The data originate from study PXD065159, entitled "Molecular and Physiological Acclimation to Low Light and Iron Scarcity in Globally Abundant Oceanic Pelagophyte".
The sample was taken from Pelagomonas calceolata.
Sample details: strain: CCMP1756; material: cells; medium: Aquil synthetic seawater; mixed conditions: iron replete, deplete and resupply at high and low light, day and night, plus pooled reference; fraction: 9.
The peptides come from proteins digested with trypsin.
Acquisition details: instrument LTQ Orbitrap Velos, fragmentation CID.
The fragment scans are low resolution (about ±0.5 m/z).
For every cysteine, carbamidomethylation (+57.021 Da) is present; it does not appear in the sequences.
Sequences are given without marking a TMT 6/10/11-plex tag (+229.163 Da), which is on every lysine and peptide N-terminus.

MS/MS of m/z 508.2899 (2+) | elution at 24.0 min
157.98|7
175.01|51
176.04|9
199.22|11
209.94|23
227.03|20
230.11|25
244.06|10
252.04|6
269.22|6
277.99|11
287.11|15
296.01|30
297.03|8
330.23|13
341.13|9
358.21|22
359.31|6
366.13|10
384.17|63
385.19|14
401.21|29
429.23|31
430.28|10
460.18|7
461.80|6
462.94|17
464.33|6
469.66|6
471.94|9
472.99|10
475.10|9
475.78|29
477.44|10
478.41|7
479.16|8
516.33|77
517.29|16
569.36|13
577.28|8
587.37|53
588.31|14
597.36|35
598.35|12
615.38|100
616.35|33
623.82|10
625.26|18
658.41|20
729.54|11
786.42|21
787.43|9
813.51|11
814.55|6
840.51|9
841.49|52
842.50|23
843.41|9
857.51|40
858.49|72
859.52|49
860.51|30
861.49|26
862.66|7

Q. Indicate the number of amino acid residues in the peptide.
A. A total of 8 residues.

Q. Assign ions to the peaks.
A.
175.01 y(1)
287.11 b(1) or y(2)-NH3
330.23 a(2)
358.21 b(2)
359.31 b(2) isotope
384.17 y(3)-NH3
385.19 y(3)-NH3 isotope
401.21 y(3)
429.23 b(3)
430.28 b(3) isotope
516.33 b(4)
517.29 b(4) isotope
569.36 y(5)-H2O
587.37 y(5)
588.31 y(5) isotope
597.36 b(5)-H2O
598.35 b(5)-H2O isotope
615.38 b(5)
616.35 b(5) isotope
658.41 y(6)
729.54 y(7)
813.51 a(7)
841.49 b(7)
842.50 b(7) isotope

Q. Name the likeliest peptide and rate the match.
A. GAASVPER, 99%

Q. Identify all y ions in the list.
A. y1, y3, y5, y6 and y7.

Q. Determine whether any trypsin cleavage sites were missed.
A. Zero.

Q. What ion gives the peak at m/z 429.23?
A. The peak at m/z 429.23 is assigned to b(3), which represents the first 3 residues (GAA), charge 1+.